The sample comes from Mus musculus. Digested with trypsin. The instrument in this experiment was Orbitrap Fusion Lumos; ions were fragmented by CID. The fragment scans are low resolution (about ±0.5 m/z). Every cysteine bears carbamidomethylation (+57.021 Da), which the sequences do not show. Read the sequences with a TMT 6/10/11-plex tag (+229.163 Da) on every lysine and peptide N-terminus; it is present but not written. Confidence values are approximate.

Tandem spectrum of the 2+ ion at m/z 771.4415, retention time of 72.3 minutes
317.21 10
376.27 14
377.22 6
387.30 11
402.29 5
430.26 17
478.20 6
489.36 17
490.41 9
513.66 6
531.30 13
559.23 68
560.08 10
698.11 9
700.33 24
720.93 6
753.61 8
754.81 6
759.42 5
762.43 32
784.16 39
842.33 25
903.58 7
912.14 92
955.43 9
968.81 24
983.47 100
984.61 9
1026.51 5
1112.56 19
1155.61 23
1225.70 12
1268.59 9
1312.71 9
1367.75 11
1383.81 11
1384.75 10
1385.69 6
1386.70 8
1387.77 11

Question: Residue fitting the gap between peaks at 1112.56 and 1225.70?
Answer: Gap: 113.14 | Match: leucine or isoleucine (L/I) | Residue mass: 113.08

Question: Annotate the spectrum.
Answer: b1+ (317.21), y3+ (387.30), a2+ (402.29), b2+ (430.26), a3+ (531.30), b3+ (559.23), b3+ iso1 (560.08), y6+ (700.33), p-H2O++ (762.43), b6+ (842.33), b7+ (955.43), y9+ (983.47), y9+ iso1 (984.61), b8+ (1026.51), y10+ (1112.56), b9+ (1155.61), y11+ (1225.70), b10+ (1268.59), b11+ (1367.75)

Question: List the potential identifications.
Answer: {"SLEPGELAELVR": 0.99}